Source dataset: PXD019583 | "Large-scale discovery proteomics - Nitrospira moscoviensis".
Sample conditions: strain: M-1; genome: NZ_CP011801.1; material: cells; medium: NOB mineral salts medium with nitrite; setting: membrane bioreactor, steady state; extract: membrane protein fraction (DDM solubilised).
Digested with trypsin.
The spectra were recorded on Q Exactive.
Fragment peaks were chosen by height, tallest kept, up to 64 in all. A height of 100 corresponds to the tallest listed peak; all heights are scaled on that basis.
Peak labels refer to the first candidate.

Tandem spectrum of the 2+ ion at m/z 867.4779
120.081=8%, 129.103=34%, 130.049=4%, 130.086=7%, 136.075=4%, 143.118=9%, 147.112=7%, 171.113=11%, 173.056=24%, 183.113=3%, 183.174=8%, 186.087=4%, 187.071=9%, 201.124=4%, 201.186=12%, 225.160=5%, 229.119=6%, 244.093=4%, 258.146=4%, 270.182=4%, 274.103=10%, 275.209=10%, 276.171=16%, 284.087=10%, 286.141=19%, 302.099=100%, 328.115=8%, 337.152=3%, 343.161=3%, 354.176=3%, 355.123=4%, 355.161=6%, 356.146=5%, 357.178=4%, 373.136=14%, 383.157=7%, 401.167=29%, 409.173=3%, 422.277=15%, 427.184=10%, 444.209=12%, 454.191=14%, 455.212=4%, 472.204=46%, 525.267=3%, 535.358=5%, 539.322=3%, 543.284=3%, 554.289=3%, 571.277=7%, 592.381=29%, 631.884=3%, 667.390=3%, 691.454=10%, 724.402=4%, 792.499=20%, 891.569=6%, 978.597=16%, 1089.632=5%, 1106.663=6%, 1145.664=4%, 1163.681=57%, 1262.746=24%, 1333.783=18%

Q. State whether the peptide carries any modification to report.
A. The answer is no.

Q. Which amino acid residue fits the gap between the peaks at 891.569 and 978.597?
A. A residue mass of 87.032, that of serine (S), matches the observed gap of 87.028.

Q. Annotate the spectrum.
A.
120.08: F immonium
129.10: y1-H2O
130.09: y1-NH3
143.12: int(VA-CO)
147.11: y1
171.11: int(VA)
173.06: b2
183.11: int(VT-H2O)
186.09: int(GQ)
187.07: int(GE)
201.12: int(VT)
229.12: int(EV)
258.15: int(TVG)
270.18: int(VAV)
274.10: a3
275.21: y2
276.17: int(FK)
284.09: b3-H2O
286.14: int(GEV)
302.10: b3
357.18: int(GEVA)
383.16: b4-H2O
401.17: b4
422.28: y3
444.21: a5
454.19: b5-H2O
472.20: b5
535.36: y4
571.28: b6
592.38: y5
631.88: y12²⁺
667.39: y13²⁺
691.45: y6
792.50: y7
891.57: y8
978.60: y9
1089.63: y10-NH3
1106.66: y10
1145.66: y11-H2O
1163.68: y11
1262.75: y12
1333.78: y13

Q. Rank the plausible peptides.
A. DGEVAVGQSVTVGIFKK, probability 0.99

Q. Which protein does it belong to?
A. Large ribosomal subunit protein uL3 (rplC, A0A0K2G9U3), residues 85 to 101.

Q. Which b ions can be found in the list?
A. b2, b3, b4, b5 and b6.

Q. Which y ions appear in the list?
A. y1, y2, y3, y4, y5, y6, y7, y8, y9, y10, y11, y12 and y13.